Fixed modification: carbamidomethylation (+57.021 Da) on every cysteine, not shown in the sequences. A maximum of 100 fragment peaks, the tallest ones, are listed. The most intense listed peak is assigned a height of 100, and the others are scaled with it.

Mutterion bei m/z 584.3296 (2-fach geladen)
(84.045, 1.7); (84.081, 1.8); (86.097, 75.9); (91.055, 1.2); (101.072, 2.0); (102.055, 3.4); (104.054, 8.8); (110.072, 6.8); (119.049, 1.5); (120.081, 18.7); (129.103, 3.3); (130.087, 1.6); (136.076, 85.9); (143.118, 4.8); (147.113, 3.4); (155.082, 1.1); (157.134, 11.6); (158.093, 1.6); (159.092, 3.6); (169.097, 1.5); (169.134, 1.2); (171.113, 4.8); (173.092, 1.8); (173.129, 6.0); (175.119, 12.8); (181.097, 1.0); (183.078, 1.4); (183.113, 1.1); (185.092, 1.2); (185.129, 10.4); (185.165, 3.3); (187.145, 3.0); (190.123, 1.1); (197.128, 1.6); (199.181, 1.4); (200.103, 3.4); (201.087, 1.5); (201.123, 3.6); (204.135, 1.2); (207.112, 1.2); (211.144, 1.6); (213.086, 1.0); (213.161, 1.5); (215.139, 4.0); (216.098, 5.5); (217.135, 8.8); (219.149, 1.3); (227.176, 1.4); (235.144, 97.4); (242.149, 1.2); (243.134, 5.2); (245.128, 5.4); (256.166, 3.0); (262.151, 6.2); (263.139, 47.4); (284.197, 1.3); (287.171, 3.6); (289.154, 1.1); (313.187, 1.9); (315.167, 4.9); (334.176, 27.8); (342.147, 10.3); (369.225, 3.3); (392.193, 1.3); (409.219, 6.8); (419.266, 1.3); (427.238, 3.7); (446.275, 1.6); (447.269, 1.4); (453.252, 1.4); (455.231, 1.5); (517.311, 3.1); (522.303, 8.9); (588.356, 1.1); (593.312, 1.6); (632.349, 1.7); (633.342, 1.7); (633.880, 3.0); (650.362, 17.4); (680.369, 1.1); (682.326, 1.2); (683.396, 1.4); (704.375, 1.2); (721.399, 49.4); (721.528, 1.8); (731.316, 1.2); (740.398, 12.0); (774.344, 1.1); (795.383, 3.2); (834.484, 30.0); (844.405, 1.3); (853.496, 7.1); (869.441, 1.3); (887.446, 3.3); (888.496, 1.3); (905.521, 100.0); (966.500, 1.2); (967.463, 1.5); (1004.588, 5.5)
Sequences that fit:
- YVALAQLFSR - near certain, 99%
Calculated monoisotopic mass: 1166.6448 Da; Precursor mass error: -0.1 ppm; Matched intensity: 78%; Backbone bonds with an ion: 9 of 9; Measured neutral mass: 1166.645 Da; Order not fixed by the main ion series: none
Assignments:
175.119: y1
262.151: y2
409.219: y3
522.303: y4
650.362: y5
721.399: y6
834.484: y7
905.521: y8
1004.588: y9
263.139: b2
334.176: b3
158.093: y1-NH3
392.193: y3-NH3
632.349: y5-H2O
633.342: y5-NH3
704.375: y6-NH3
245.128: b2-H2O
888.496: b8-H2O
235.144: a2
143.118: internal-VA-CO
157.134: internal-AL-CO
171.113: internal-VA
185.129: internal-AL
200.103: internal-AQ
242.149: internal-QL
256.166: internal-ALA
284.197: internal-VAL
313.187: internal-LAQ
84.045: Imm-Q-NH3
86.097: Imm-L/I
101.072: Imm-Q
120.081: Imm-F
136.076: Imm-Y

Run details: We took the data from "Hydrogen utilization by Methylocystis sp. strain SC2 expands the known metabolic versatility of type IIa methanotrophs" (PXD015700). The sample derives from Methylocystis hydrogenophila. Digestion: trypsin. Which instrument? Q Exactive.